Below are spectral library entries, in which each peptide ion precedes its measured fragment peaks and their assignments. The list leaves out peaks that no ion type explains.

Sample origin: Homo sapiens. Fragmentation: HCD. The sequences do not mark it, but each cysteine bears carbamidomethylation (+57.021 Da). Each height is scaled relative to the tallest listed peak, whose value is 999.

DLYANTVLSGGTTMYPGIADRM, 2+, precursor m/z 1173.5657
201.123	46	a2
216.098	39	int NT
229.118	59	b2
269.124	27	int ANT-H2O
287.135	34	int ANT
297.156	31	int NTV-H2O
306.159	112	y2
315.167	25	int NTV
348.189	27	int LYA
349.151	42	int YAN
392.182	105	b3
421.186	40	y3
463.218	88	b4
492.223	147	y4
577.263	16	b5
605.311	16	y5
610.326	14	int PGIADR
660.300	106	b6-H2O
678.307	109	b6
741.364	42	y7-H2O
742.351	79	y7-NH3
759.378	999	y7
777.382	58	b7
872.453	50	b8-H2O
873.428	118	b8-NH3
890.457	34	b8
922.443	308	y8
959.474	49	b9-H2O
960.458	26	b9-NH3
977.487	27	b9
1053.483	122	y9
1154.530	106	y10
1255.583	78	y11
1312.599	161	y12
1351.616	24	y13-H2O
1352.600	14	y13-NH3
1369.620	363	y13
1456.652	508	y14
1551.722	51	y15-H2O
1569.738	605	y15
1668.817	167	y16
1769.842	78	y17
Match confidence: secure

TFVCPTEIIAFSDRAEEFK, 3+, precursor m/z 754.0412
221.128	908	a2
249.123	634	b2
294.181	170	y2
310.139	63	int PTE-H2O
328.149	123	int PTE
348.192	188	b3
423.223	44	y3
441.234	140	int PTEI
488.181	67	int CPTE
638.308	106	y16^3
777.891	60	y13^2
779.407	104	y6
828.418	108	y14^2
867.934	62	y15-H2O^2
876.943	999	y15^2
947.956	57	y16-H2O^2
948.448	98	b8
956.956	593	y16^2
981.466	110	y8
1006.495	330	y17^2
1128.531	196	y9
1199.566	252	y10
1312.649	236	y11
1752.871	77	y15
Match confidence: secure